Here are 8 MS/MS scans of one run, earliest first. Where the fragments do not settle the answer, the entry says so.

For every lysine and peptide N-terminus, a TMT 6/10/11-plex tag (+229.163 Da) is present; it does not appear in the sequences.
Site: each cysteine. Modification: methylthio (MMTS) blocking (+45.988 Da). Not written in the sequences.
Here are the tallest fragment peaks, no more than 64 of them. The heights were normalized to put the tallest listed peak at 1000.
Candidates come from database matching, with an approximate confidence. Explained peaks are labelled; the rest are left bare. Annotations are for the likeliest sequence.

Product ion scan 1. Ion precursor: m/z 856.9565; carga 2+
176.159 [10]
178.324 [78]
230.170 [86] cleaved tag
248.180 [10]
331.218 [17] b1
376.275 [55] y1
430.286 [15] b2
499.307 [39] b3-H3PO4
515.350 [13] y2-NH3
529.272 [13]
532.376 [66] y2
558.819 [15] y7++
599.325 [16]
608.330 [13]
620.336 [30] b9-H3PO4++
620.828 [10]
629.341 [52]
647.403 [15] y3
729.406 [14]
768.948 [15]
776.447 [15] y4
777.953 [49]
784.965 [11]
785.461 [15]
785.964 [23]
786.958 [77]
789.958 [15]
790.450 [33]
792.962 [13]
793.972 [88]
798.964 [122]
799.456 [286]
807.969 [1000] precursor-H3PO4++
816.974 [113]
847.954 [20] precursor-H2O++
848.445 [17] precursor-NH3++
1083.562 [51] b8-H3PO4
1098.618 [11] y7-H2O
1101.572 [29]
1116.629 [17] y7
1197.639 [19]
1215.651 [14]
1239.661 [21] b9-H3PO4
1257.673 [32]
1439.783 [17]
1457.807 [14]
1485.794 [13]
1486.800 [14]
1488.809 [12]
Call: TVS(ph)PSREDRK
Confidence in the match: 0.99
Modified residues: phosphorylation on S3; Error: -2.3 ppm; Bond coverage: 7 of 9; Source protein: Acetyl-CoA carboxylase 2 (Acacb, E9Q4Z2); Observed mass: 1711.898 Da

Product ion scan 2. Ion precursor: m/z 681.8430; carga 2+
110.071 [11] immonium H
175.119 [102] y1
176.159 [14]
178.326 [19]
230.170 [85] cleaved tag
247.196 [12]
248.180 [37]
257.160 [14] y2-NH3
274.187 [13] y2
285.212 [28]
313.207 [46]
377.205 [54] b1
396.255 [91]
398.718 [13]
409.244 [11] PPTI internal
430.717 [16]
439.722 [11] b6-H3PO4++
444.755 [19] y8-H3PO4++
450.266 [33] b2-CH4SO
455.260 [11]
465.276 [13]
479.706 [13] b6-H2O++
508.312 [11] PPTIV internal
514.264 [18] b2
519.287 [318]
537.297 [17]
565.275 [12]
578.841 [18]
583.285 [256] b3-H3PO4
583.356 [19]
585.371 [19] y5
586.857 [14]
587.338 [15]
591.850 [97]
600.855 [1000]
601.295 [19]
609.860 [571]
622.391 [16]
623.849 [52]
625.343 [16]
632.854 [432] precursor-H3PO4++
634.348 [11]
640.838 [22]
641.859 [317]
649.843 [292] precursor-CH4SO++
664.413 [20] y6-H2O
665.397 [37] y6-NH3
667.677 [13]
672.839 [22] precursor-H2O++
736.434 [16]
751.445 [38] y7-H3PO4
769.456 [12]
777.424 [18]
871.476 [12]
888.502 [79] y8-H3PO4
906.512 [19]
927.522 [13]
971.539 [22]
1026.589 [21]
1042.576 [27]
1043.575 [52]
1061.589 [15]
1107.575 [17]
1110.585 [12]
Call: M(ox)HS(ph)PPTIVR
Confidence in the match: 0.98
Modified residues: oxidation on M1 and phosphorylation on S3; Error: -1.1 ppm; Bond coverage: 5 of 8; Source protein: Microtubule-associated serine/threonine-protein kinase 4 (Mast4, Q811L6); Observed mass: 1361.671 Da

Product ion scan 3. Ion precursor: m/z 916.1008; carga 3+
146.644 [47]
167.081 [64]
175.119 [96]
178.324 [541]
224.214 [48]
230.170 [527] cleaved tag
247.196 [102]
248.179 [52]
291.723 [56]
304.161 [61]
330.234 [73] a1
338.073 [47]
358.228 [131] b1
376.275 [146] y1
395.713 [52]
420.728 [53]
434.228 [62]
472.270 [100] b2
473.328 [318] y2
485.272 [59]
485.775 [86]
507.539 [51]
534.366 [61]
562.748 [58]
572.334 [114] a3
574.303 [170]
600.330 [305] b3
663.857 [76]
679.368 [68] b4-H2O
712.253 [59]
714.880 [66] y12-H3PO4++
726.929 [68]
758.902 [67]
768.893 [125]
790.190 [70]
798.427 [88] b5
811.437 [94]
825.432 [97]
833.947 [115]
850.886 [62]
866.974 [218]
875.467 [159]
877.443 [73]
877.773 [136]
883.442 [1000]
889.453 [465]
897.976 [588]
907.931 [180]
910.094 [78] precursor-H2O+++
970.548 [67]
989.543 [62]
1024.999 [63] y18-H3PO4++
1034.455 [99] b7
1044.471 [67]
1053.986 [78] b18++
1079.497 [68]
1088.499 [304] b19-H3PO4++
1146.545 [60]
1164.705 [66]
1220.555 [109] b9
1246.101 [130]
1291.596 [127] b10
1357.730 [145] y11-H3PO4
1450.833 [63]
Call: QNQPTSCVSAPASSETSRS(ph)PK
Confidence in the match: 0.65
Competing matches: QNQPTSCVSAPASSETS(ph)RSPK (0.10); QNQPTSCVSAPAS(ph)SETSRSPK (0.05); QNQPTSCVSAPASSET(ph)SRSPK (0.05)
The fragments leave the site open.
Source protein: E3 SUMO-protein ligase RanBP2 (Ranbp2, Q9ERU9); Observed mass: 2745.281 Da

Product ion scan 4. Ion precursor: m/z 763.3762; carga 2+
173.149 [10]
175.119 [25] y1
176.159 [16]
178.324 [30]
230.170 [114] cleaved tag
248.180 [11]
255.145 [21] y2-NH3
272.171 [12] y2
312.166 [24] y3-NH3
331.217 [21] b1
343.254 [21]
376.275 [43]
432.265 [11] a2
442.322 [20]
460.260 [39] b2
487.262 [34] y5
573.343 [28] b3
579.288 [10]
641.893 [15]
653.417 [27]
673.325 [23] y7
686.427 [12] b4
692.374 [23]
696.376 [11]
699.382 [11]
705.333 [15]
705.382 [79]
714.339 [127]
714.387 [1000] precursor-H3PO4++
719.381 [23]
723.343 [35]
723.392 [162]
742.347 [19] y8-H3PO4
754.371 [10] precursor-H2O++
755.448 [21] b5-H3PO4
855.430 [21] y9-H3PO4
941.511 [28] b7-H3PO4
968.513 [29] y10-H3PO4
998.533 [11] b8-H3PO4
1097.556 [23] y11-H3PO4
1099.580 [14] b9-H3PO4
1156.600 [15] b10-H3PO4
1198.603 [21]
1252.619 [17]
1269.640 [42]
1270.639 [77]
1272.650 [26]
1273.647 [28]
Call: TELLS(ph)GEGTGPR
Confidence in the match: 0.99
Modified residues: phosphorylation on S5; Error: -0.6 ppm; Bond coverage: 8 of 11; Source protein: Transforming, acidic coiled-coil containing protein 2 (Tacc2, E9Q8T1); Observed mass: 1524.738 Da

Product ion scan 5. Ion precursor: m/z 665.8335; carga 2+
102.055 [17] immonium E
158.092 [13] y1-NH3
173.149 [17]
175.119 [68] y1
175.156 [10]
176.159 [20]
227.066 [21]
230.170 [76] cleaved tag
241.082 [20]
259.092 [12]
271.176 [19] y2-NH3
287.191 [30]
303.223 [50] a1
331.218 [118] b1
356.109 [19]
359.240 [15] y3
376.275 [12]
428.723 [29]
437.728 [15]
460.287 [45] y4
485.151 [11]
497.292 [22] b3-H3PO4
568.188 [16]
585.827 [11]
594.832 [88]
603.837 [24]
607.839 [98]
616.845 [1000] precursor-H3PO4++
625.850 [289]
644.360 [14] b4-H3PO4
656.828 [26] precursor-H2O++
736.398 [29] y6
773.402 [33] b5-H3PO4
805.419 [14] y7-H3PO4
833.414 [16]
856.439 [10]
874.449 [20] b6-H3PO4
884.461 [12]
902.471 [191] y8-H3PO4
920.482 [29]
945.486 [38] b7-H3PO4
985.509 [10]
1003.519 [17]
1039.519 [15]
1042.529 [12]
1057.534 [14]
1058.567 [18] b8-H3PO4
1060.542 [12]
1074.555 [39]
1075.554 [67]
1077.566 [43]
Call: TPS(ph)FETALR
Confidence in the match: 0.95
Modified residues: phosphorylation on S3; Error: -0.6 ppm; Bond coverage: 5 of 8; Source protein: Obscurin (Obscn, A2AAJ9); Observed mass: 1329.652 Da

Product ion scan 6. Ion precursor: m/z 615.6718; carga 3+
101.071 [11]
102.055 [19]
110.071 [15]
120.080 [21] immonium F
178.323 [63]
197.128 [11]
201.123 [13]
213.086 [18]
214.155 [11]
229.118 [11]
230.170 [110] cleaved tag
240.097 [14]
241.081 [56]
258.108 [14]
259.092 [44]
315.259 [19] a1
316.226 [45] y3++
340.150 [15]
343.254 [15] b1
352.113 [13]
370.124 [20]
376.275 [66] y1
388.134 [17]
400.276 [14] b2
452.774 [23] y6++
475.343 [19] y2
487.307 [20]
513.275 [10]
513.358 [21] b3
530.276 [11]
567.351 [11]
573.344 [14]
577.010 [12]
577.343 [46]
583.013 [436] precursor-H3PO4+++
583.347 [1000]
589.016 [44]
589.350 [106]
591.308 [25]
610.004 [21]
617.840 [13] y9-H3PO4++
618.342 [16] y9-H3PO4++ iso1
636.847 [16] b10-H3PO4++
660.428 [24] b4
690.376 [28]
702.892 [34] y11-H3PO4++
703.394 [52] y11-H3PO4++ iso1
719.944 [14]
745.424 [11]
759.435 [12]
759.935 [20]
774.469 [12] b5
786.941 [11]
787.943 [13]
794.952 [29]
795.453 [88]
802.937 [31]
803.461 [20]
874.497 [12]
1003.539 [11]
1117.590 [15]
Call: IGLFNS(ph)SADRVK
Confidence in the match: 0.85
Competing matches: IGLFNSS(ph)ADRVK (0.10)
The fragments leave the site open.
Modified residues: phosphorylation on S6; Error: -1.5 ppm; Bond coverage: 9 of 11; Source protein: Glycogen [starch] synthase, muscle (Gys1, Q9Z1E4); Observed mass: 1843.994 Da

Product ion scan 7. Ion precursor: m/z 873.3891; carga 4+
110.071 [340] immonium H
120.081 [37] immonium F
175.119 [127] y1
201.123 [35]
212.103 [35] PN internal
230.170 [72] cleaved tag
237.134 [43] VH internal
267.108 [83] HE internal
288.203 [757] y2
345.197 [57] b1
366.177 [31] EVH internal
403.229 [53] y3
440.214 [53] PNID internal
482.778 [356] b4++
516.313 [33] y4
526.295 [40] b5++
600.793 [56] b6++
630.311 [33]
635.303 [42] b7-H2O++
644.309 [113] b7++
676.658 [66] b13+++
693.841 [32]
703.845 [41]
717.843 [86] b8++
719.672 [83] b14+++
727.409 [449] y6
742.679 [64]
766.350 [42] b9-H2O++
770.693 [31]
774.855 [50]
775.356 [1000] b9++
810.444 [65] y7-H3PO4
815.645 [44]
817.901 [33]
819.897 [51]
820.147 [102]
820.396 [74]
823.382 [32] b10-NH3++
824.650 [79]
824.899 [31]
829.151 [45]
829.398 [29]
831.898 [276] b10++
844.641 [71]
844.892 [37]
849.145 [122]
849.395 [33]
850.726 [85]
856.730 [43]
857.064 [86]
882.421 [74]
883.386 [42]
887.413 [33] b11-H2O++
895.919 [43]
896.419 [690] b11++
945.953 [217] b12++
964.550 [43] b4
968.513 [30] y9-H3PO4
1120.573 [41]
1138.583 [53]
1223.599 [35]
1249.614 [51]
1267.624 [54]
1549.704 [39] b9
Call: DKFDSCSFDLEVHES(ph)TGTT(ph)PNIDIR
Confidence in the match: 0.60
Competing matches: DKFDSCSFDLEVHEST(ph)GTT(ph)PNIDIR (0.30)
The fragments leave the site open.
Source protein: Myosin-binding protein C, slow-type (Mybpc1, A0A571BEN1); Observed mass: 3489.527 Da

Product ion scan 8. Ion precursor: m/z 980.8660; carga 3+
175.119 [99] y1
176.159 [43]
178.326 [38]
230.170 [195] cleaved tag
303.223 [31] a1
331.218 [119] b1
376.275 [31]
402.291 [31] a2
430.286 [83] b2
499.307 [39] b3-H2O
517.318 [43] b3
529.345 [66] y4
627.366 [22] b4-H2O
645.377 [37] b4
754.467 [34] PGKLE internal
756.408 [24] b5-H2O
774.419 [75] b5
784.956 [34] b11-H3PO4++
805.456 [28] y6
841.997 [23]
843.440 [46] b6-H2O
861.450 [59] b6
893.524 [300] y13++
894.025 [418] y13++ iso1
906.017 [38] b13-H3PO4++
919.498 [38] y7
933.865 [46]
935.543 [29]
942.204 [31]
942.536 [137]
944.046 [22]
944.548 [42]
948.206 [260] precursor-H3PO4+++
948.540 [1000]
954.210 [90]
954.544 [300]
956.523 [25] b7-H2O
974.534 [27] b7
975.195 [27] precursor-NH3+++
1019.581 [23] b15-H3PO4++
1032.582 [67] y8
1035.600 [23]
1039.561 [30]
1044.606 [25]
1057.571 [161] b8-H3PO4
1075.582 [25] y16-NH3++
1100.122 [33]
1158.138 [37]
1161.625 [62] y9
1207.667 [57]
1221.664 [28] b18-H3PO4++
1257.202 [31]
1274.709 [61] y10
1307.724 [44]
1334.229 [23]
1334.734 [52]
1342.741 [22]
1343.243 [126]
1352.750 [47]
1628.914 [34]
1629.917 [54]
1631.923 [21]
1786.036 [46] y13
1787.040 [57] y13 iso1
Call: TVSQESLT(ph)PGKLEINFEQLLR
Confidence in the match: 0.98
Modified residues: phosphorylation on T8; Error: -0.4 ppm; Bond coverage: 15 of 20; Source protein: Nexilin (Nexn, Q7TPW1); Observed mass: 2939.576 Da

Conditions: Organism: Mus musculus. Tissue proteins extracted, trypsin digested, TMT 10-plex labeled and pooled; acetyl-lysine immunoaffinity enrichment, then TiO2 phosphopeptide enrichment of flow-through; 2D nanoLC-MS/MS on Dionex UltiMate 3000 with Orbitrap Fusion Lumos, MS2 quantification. Sample conditions: strain: C57BL/6J; material: quadriceps muscle; extract: TiO2 phosphopeptide enrichment (acetyl-lysine flow-through); sex: female; mixed groups: young, aged, aged + Corylin, pooled reference. The sample was digested using trypsin. MS used: Orbitrap Fusion Lumos.